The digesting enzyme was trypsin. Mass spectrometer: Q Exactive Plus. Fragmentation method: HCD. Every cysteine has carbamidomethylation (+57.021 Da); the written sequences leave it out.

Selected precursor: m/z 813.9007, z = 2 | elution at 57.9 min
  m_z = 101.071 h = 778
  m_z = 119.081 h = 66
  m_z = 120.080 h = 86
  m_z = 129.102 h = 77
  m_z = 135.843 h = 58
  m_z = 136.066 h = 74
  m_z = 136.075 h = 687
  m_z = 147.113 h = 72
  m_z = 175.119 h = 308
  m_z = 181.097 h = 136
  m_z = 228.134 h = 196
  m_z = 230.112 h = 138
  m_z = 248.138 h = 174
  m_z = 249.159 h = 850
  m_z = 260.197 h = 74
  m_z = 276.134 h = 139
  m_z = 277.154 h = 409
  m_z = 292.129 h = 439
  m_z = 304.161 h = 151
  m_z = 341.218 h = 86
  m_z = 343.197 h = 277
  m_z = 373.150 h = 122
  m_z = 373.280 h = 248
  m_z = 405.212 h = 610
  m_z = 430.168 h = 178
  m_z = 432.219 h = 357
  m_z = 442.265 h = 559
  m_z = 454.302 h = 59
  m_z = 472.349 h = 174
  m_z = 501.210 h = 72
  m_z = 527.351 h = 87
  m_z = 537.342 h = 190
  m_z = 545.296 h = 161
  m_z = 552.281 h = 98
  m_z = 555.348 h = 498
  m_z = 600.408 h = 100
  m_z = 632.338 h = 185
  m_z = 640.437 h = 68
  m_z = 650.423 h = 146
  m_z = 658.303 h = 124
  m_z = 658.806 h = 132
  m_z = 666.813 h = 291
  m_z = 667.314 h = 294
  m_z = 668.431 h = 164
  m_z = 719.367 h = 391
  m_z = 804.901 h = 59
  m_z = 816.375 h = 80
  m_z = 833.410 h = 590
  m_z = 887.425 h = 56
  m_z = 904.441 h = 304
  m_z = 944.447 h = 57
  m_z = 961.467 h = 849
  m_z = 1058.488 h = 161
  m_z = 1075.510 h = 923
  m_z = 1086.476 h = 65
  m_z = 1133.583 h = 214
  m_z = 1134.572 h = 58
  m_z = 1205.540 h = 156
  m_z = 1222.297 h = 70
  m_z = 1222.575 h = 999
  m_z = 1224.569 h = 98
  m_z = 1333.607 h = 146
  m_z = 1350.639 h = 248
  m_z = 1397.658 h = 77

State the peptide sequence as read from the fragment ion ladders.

For precursor m/z 813.9007 and charge 2+: neutral mass 1625.787 Da.

The y series goes from the C-terminus, and its starting value is water plus a proton (19.018):
y1 175.119: +156.101 = R
y2 304.161: +129.042 = E
y3 432.219: +128.058 = Q
y5 632.338: +200.119 = a gap that fits L/I + S, or T + V (order open)
y6 719.367: +87.029 = S
y7 833.410: +114.043 = N
y8 904.441: +71.031 = A
y9 961.467: +57.026 = G
y10 1075.510: +114.043 = N
y11 1222.575: +147.065 = F
y12 1350.639: +128.064 = Q
Between the last y ion and the whole peptide (MH+): 276.16 = a gap that fits L/I + Y (order open)

Here is the b series, read from the N-terminus and starting from a proton (1.007):
b2 277.154: +276.147 = a gap that fits L/I + Y (order open)
b3 405.212: +128.058 = Q
b4 552.281: +147.069 = F

These steps get as far as [gap 276.147]QFNGANS[gap 200.119]QER, leaving the gaps open.

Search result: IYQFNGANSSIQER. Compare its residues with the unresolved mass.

The gap of 276.147 is IY, calculated 276.147.
The gap of 200.119 is SI, calculated 200.116.
The whole peptide comes to 1625.780 Da, against 1625.787 measured.

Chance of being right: 99%
Interpreted peaks: 1222.575 -> y11, 1075.510 -> y10, 249.159 -> a2, 961.467 -> y9, 101.071 -> Imm-Q, 136.075 -> Imm-Y, 405.212 -> b3, 833.410 -> y7, 292.129 -> internal YQ, 277.154 -> b2, 719.367 -> y6, 432.219 -> y3, 175.119 -> y1, 904.441 -> y8, 667.314 -> y12-NH3^2, 666.813 -> y12-H2O^2, 1350.639 -> y12, 632.338 -> y5, 248.138 -> internal QF-CO, 1058.488 -> y10-NH3, 304.161 -> y2, 1333.607 -> y12-NH3, 276.134 -> internal QF, 552.281 -> b4, 120.080 -> Imm-F, 816.375 -> y7-NH3, 944.447 -> y9-NH3, 887.425 -> y8-NH3